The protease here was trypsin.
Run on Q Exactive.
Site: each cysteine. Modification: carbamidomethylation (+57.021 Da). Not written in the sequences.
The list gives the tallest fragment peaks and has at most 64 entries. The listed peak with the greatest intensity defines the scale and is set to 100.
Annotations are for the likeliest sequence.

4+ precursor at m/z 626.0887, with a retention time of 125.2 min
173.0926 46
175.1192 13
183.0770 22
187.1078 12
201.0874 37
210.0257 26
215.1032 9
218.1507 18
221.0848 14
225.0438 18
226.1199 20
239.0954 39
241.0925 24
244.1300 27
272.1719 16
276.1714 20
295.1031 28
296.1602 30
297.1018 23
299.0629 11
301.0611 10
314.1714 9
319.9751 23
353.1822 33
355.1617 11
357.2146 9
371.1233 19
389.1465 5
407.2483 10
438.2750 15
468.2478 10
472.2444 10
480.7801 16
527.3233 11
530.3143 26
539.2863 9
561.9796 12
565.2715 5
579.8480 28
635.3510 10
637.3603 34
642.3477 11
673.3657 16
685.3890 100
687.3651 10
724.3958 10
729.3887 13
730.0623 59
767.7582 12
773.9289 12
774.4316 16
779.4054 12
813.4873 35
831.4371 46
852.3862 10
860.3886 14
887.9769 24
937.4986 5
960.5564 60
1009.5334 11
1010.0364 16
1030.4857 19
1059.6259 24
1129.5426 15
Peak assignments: 218.1507 (y(2)); 685.3890 (y(6)); 813.4873 (y(7)); 407.2483 (y(7)++); 960.5564 (y(8)); 480.7801 (y(8)++); 1059.6259 (y(9)); 530.3143 (y(9)++); 579.8480 (y(10)++); 637.3603 (y(11)++); 773.9289 (y(13)++); 831.4371 (y(14)++); 887.9769 (y(15)++); 1009.5334 (y(17)++); 673.3657 (y(17)+++); 730.0623 (y(19)+++); 767.7582 (y(20)+++); 201.0874 (b(2)); 314.1714 (b(3)); 183.0770 (b(2)-H2O); 296.1602 (b(3)-H2O); 353.1822 (b(4)-H2O); 937.4986 (b(9)-H2O); 173.0926 (a(2)); 187.1078 (internal DV-CO); 215.1032 (internal DV); 244.1300 (internal DK); 276.1714 (internal FK); 355.1617 (internal PEQ); 357.2146 (internal IDK); 389.1465 (internal DSW); 468.2478 (internal PEQL); 472.2444 (internal DKID); 539.2863 (internal PEQLA); 774.4316 (y(13)++ iso1); 1010.0364 (y(17)++ iso1)
Best hit: EALGIDKIDSWDVVFKPEQLAK
Confidence: 0.99
Formula: C115H181N27O35 | Matched intensity: 66% | Cleavages seen: 13 of 21 | Order not fixed by the main ion series: E1-A2, G4-I5, D6-K7, S10-W11, P17-L20, A21-K22